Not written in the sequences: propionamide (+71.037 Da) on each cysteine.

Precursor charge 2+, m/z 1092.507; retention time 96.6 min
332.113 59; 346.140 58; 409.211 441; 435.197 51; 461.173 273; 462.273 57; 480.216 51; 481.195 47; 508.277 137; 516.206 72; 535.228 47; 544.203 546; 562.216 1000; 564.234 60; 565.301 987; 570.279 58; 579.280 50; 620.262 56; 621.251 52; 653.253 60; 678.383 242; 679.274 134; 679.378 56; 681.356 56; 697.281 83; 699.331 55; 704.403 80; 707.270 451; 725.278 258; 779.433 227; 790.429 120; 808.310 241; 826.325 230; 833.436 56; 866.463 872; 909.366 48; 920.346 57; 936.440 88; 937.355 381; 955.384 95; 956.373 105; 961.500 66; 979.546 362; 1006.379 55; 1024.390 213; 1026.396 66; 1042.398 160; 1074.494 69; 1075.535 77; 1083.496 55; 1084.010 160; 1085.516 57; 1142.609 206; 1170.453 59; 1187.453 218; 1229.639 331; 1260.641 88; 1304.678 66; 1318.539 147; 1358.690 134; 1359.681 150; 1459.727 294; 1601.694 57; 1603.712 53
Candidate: FADDP(ox)YTESYISTIGVDFK [70%]; other [30%]
Precursor neutral mass: 2182.999 Da
Matched peaks:
332.113 59 "none"; 346.140 58 "none"; 409.211 441 "y3"; 435.197 51 "none"; 461.173 273 "none"; 462.273 57 "none"; 480.216 51 "none"; 481.195 47 "int YTES"; 508.277 137 "y4"; 516.206 72 "none"; 535.228 47 "none"; 544.203 546 "b5-H2O"; 562.216 1000 "b5"; 564.234 60 "none"; 565.301 987 "y5"; 570.279 58 "none"; 579.280 50 "none"; 620.262 56 "none"; 621.251 52 "none"; 653.253 60 "none"; 678.383 242 "y6"; 679.274 134 "none"; 679.378 56 "none"; 681.356 56 "none"; 697.281 83 "a6"; 699.331 55 "none"; 704.403 80 "none"; 707.270 451 "b6-H2O"; 725.278 258 "b6"; 779.433 227 "y7"; 790.429 120 "none"; 808.310 241 "b7-H2O"; 826.325 230 "b7"; 833.436 56 "none"; 866.463 872 "y8"; 909.366 48 "none"; 920.346 57 "none"; 936.440 88 "none"; 937.355 381 "b8-H2O"; 955.384 95 "b8"; 956.373 105 "none"; 961.500 66 "none"; 979.546 362 "y9"; 1006.379 55 "none"; 1024.390 213 "b9-H2O"; 1026.396 66 "none"; 1042.398 160 "b9"; 1074.494 69 "none"; 1075.535 77 "none"; 1083.496 55 "p-H2O^2"; 1084.010 160 "p-NH3^2"; 1085.516 57 "none"; 1142.609 206 "y10"; 1170.453 59 "none"; 1187.453 218 "b10-H2O"; 1229.639 331 "y11"; 1260.641 88 "none"; 1304.678 66 "none"; 1318.539 147 "b11"; 1358.690 134 "y12"; 1359.681 150 "none"; 1459.727 294 "y13"; 1601.694 57 "b14-H2O"; 1603.712 53 "none"

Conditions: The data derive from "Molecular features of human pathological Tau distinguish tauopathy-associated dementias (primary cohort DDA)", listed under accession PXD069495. Sample source (organism): Homo sapiens. Recorded for this sample: material: cerebral cortex; clinical group: chronic traumatic encephalopathy; extract: sarkosyl-insoluble fraction. The digesting enzyme was trypsin. Note that the instrument was timsTOF Pro.